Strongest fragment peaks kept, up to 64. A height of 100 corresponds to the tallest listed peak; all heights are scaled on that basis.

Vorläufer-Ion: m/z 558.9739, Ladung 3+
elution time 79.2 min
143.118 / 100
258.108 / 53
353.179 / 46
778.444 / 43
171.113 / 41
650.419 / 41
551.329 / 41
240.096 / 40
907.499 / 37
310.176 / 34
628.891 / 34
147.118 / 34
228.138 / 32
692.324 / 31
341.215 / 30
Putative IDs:
#1 GIEQLVQEGAVQLYK - good, 90%
PTMs: none | Formula: C75H123N19O24 | Monoisotopic mass: 1673.8988 Da | Error: +0.6 ppm | Share of listed intensity explained: 61% | Bond coverage: 5 of 14 | Source protein: Peptide chain release factor 3 (prfC, Q04M39) | Position in protein: 405-419 | Taxon: Streptococcus pneumoniae
Assignments: 310.176 = y2 +YK | 551.329 = y4 +QL | 778.444 = y7 +GAV | 907.499 = y8 +E | 171.113 = b2 +GI | 143.118 = a2 | 240.096 = internal EQ-18 | 258.108 = internal EQ

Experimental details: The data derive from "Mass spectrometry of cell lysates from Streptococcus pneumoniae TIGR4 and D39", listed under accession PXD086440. Species listed for the study: Streptococcus pneumoniae TIGR4 and Streptococcus pneumoniae D39. Recorded for this sample: strain: D39; genotype: wild type; material: cell lysate; extract: size-exclusion fractions 4-5, >10 kDa, SDS-PAGE band. The protein sample was treated with trypsin for digestion. The data come from Q Exactive HF.